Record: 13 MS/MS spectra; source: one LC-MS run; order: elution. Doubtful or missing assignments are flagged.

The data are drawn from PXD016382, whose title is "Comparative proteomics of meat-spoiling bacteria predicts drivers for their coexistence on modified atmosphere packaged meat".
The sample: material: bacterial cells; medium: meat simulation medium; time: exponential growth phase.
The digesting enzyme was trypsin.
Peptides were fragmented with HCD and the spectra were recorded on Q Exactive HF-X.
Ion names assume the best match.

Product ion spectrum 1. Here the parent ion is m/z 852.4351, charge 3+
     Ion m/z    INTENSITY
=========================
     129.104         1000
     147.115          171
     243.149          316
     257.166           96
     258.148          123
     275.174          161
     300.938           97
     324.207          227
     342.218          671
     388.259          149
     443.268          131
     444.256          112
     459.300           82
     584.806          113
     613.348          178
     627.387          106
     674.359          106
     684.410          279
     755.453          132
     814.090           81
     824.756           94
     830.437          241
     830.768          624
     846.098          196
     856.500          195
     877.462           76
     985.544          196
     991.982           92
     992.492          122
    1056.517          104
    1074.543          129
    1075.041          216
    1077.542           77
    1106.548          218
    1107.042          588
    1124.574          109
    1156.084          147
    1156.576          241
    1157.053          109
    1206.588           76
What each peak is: y1 (147.12); y2 (275.17); y3 (388.26); y4 (459.30); y6 (627.39); y7 (684.41); y8 (755.45); y9 (856.50); y10 (985.54); y13^2 (674.36); y18^2 (991.98); y20^2 (1106.55); y21^2 (1156.08); b3 (243.15); b4 (342.22); b5 (443.27); b10 (1077.54); b11 (1206.59); y1-18 (129.10); y2-18 (257.17); y2-17 (258.15); y20-64^2 (1074.54); b4-18 (324.21); precursor-64^3 (830.44); precursor-17^3 (846.10); precursor-64^3 iso1 (830.77); y18^2 iso1 (992.49); y20-64^2 iso1 (1075.04); y20^2 iso1 (1107.04); y21^2 iso1 (1156.58)
Proposed peptides: {"GGKVTQDDLYESM[+15.9949]KETAGPAALQK at M+2": "secure, 99%"}

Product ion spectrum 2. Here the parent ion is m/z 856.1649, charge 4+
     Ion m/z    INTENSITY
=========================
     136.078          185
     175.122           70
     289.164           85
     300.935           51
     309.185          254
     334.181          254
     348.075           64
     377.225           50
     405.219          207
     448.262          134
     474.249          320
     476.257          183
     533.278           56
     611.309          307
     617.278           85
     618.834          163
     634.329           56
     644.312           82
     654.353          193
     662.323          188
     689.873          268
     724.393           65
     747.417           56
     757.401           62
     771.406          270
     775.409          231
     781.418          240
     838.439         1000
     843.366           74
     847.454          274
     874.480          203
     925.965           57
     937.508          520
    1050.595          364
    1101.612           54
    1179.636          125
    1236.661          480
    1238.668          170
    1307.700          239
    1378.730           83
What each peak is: nothing assigned
Proposed peptides: unknown

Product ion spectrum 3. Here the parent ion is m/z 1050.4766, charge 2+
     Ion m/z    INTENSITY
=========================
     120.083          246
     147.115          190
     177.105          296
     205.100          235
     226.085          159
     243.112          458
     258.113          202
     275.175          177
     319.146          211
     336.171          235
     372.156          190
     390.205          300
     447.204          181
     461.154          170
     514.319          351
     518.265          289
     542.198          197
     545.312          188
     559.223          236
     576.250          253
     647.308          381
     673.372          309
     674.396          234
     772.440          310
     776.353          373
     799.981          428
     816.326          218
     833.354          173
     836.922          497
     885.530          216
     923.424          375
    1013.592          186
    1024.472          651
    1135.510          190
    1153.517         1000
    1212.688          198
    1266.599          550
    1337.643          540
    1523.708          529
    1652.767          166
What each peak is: y1 (147.12); y3 (390.21); y4 (518.27); y5 (647.31); y6 (776.35); y7 (923.42); y8 (1024.47); y9 (1153.52); y10 (1266.60); y11 (1337.64); y13 (1523.71); y14 (1652.77); b2 (205.10); b3 (319.15); b4 (447.20); b5 (576.25); b8 (833.35); y9-18 (1135.51); b5-17 (559.22); b8-17 (816.33); a2 (177.11); internal NQ (243.11); internal QE (258.11); internal NQE (372.16); Imm-F (120.08)
Proposed peptides: {"GFNQEGEAIETFEEQNEK at M+1": "secure, 99%"}

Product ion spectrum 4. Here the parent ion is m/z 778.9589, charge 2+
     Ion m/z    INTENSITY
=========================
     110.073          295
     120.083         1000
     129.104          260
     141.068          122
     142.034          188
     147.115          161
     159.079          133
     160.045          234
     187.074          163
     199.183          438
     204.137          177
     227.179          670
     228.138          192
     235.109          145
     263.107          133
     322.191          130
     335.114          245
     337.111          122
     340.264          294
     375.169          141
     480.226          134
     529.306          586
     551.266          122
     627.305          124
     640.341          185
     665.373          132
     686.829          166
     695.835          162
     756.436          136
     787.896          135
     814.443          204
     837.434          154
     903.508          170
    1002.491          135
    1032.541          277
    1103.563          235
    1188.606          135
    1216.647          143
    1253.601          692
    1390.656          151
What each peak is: y1 (147.12); y11 (1103.56); y12 (1216.65); y13^2 (665.37); b2 (227.18); b3 (340.26); y1-18 (129.10); a2 (199.18); Imm-H (110.07); Imm-F (120.08)
Proposed peptides: {"IIIIADSAHSFGAIK at M+1": "favoured, 80%", "other": "outside chance, 20%"}

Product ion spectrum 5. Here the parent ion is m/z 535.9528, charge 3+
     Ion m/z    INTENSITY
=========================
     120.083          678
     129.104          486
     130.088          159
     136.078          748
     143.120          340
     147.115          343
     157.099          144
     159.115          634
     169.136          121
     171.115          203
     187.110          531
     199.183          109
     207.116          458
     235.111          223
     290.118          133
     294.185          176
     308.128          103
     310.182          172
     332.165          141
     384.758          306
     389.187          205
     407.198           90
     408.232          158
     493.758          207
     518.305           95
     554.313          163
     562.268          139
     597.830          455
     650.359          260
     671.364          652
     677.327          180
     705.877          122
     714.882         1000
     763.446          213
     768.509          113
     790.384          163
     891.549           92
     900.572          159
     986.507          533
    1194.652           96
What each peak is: y1 (147.12); y2 (310.18); y4 (562.27); y6 (790.38); y8 (986.51); y8^2 (493.76); b2 (157.10); b4 (407.20); y1-17 (130.09); b4-18 (389.19); a2 (129.10); internal GYS-18 (290.12); internal GYS (308.13); Imm-Y (136.08)
Proposed peptides: {"VGYSVIPVLDHDYK at M+1": "probable, 90%"}

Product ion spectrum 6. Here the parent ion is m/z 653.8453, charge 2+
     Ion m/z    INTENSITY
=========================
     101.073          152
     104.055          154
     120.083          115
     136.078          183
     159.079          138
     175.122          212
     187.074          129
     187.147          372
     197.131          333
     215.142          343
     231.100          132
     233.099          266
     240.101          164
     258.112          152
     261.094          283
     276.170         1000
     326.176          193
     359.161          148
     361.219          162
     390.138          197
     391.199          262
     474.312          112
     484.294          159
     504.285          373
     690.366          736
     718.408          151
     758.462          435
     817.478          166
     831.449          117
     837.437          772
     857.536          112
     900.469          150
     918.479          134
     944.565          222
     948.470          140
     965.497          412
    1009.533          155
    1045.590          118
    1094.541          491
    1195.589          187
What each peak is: y6 (718.41); y7 (817.48); y9 (1045.59); b2 (261.09); b3 (390.14); a2 (233.10); Imm-M (104.06)
Proposed peptides: {"MEEVVSILEEK at M+1": "favoured, 70%", "other": "outside chance, 30%"}

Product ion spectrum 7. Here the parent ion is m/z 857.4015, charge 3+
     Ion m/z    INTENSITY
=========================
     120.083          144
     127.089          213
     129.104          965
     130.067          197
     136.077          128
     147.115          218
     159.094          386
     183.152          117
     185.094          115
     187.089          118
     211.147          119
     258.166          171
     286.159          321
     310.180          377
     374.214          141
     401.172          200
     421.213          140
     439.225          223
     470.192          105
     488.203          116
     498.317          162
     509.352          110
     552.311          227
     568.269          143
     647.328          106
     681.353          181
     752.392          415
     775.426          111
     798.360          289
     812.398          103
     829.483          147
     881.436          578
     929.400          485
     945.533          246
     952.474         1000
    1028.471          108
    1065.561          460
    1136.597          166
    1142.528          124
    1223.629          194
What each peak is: y1 (147.12); y4 (568.27); y6 (798.36); y7 (929.40); y8 (1028.47); y19^2 (1142.53); b2 (286.16); y1-18 (129.10); y2-17^2 (130.07); b14-17^2 (812.40); a2 (258.17); Imm-F (120.08); Imm-Y (136.08); Imm-W (159.09)
Proposed peptides: {"VWLNLHESDFEGNVMTEYEEK at M+1": "favoured, 80%", "VWLN[+0.9840]LHESDFEGNVMTEYEEK": "outside chance, 5%", "other": "outside chance, 15%"}
Either deamidation, or the instrument picked a heavier isotope.

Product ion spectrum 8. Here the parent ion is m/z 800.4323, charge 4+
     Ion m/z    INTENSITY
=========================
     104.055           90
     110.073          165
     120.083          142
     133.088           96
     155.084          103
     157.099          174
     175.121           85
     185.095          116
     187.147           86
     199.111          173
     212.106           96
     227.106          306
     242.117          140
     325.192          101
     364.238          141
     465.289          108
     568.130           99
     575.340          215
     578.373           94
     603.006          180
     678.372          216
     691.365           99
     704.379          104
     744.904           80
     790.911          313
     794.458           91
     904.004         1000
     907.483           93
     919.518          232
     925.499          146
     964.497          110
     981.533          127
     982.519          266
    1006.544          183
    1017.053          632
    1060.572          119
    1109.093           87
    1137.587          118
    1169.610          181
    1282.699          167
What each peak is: y1 (175.12); y5 (575.34); y6 (704.38); y8 (919.52); y9 (1006.54); y10 (1169.61); y11 (1282.70); y16^2 (904.00); y16^3 (603.01); y18^2 (1017.05); y18^3 (678.37); y19^2 (1060.57); y20^2 (1109.09); b3 (364.24); b4 (465.29); b5 (578.37); b7 (794.46); b8 (925.50); b9 (982.52); b8-18 (907.48); b9-18 (964.50); internal GP (155.08); internal VG (157.10); internal PS (185.10); internal PE-28 (199.11); internal PN (212.11); internal PE (227.11); internal GPS (242.12); internal PNL (325.19); Imm-M (104.06); Imm-H (110.07); Imm-F (120.08)
Proposed peptides: {"ILHTLTN[+0.9840]MGPSPEPNLTVLYSSKEPVGFR": "favoured, 80%", "ILHTLTNMGPSPEPNLTVLYSSKEPVGFR at M+1": "outside chance, 10%"}
Either deamidation, or the instrument picked a heavier isotope.

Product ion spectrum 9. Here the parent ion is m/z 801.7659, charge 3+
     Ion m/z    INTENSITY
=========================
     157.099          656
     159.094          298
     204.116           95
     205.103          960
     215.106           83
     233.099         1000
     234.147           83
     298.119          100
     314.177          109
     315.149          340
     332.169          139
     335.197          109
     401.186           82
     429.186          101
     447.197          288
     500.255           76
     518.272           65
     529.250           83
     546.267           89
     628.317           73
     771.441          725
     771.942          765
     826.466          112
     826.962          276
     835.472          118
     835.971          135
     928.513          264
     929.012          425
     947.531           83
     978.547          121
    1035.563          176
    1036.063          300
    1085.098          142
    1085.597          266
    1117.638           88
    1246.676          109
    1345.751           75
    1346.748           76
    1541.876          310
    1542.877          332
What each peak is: y2 (234.15); y3 (335.20); y8 (947.53); y10 (1117.64); y11 (1246.68); y12 (1345.75); y14 (1541.88); y14^2 (771.44); y15^2 (835.47); y16^2 (928.51); y18^2 (1035.56); y19^2 (1085.10); b2 (233.10); b3 (332.17); b4 (447.20); b5 (546.27); y15-18^2 (826.47); y15-17^2 (826.96); b4-18 (429.19); a2 (205.10); a5 (518.27); internal VD (215.11); internal VDV (314.18); internal WQ (315.15); internal DVW (401.19); internal VDVW (500.26); internal DVWQ (529.25); y14^2 iso1 (771.94); y15^2 iso1 (835.97); y16^2 iso1 (929.01); y18^2 iso1 (1036.06); y19^2 iso1 (1085.60); y12 iso1 (1346.75); y14 iso1 (1542.88)
Proposed peptides: {"TMVDVWQPVVEAVQKNELTSK at M+2": "secure, 99%"}

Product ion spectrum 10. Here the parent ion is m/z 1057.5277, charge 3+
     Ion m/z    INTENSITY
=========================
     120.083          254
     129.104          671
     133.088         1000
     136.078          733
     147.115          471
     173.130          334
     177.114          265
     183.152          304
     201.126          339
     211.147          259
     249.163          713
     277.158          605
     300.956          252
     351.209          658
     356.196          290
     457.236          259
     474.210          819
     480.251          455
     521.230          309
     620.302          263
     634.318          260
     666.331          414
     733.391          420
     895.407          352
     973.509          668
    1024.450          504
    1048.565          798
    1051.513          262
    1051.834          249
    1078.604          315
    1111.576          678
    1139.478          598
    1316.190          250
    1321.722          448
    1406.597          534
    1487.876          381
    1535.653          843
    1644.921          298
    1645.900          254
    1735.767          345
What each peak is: nothing assigned
Proposed peptides: unassigned

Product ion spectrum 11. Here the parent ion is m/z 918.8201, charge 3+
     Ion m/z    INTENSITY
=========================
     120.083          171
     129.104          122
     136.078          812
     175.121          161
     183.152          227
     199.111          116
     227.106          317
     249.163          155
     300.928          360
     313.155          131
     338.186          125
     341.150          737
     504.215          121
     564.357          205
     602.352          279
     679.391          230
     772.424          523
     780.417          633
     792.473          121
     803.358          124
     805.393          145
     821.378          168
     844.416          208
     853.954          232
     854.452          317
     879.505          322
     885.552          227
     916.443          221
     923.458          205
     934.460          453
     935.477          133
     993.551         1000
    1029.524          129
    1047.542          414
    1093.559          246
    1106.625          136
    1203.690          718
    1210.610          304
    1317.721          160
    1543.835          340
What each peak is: y1 (175.12); y2 (338.19); y4 (564.36); y5 (679.39); y6 (792.47); y7 (879.51); y8 (993.55); y9 (1106.63); y10 (1203.69); y10^2 (602.35); y11 (1317.72); y13 (1543.84); y13^2 (772.42); y14^2 (853.95); b7 (821.38); b8 (934.46); b9 (1047.54); b10 (1210.61); b7-18 (803.36); b8-18 (916.44); b9-18 (1029.52); internal PE-28 (199.11); internal PE (227.11); internal PEN (341.15); internal YPEN (504.22); Imm-Y (136.08); y14^2 iso1 (854.45)
Proposed peptides: {"EDKYDGLIIYPENPINSIDLLYR at M+1": "secure, 99%"}

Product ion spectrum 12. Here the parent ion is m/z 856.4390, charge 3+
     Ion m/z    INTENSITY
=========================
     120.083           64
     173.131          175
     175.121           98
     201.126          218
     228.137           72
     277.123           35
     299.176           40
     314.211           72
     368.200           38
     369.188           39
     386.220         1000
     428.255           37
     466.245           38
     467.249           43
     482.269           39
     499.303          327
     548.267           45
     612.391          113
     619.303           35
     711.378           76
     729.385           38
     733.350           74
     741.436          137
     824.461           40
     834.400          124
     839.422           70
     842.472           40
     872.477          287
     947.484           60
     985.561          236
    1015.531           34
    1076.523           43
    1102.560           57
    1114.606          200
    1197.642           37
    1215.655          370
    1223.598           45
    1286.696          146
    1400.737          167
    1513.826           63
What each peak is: y1 (175.12); y4 (548.27); y5 (619.30); y6 (733.35); y7 (834.40); y8 (947.48); y9 (1076.52); y10 (1223.60); Imm-F (120.08)
Proposed peptides: {"KEDIAEEINSTLFEITNANMQR at M+1": "probable, 85%", "other": "outside chance, 15%"}

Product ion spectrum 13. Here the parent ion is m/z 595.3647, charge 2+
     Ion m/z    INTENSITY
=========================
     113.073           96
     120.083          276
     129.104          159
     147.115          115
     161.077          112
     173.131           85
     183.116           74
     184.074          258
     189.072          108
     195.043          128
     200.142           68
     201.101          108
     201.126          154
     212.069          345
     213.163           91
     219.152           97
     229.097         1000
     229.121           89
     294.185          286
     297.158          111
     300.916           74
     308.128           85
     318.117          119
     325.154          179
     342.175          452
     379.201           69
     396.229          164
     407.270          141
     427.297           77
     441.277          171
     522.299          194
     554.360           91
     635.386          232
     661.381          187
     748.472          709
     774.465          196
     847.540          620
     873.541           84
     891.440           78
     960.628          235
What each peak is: y1 (147.12); y2 (294.19); y3 (407.27); y4 (522.30); y5 (635.39); y6 (748.47); y7 (847.54); y8 (960.63); b2 (229.10); y1-18 (129.10); b2-17 (212.07); b3-17 (325.15); a2 (201.10); internal LD-28 (201.13); internal LV (213.16); internal LD (229.12); internal VLLD (441.28); Imm-F (120.08)
Proposed peptides: {"NNLVLLDIFK at M+1": "secure, 99%"}